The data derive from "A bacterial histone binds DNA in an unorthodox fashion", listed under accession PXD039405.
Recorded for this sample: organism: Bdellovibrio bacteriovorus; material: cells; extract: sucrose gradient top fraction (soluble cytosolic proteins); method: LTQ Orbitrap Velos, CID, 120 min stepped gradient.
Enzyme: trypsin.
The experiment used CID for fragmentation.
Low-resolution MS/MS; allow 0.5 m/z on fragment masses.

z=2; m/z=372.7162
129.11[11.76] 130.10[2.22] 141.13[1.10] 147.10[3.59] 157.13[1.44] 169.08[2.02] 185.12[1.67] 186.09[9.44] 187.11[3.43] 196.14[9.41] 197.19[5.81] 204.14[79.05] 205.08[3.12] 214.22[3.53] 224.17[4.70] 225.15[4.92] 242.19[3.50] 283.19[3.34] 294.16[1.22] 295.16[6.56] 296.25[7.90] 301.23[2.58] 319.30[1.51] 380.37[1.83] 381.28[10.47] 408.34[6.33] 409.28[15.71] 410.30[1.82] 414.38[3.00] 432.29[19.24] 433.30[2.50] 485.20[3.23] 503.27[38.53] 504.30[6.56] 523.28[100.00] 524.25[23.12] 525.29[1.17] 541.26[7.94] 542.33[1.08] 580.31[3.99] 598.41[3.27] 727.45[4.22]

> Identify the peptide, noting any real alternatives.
{"QLALDGK": "90%", "QLAIDGK": "10%"}
Mass alone cannot separate the I and L versions.

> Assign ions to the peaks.
129.11 is y1-18, 147.10 is y1, 186.09 is y2-18, 204.14 is y2, 214.22 is a2, 224.17 is b2-18, 225.15 is b2-17, 242.19 is b2, 295.16 is b3-18, 296.25 is b3-17, 301.23 is y3-18, 408.34 is b4-18, 409.28 is b4-17, 410.30 is b4-17+i, 432.29 is y4, 433.30 is y4+i, 485.20 is y5-18, 503.27 is y5, 504.30 is y5+i, 523.28 is b5-18, 541.26 is b5, 542.33 is b5+i, 580.31 is b6-18

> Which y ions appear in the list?
y1, y2, y4 and y5.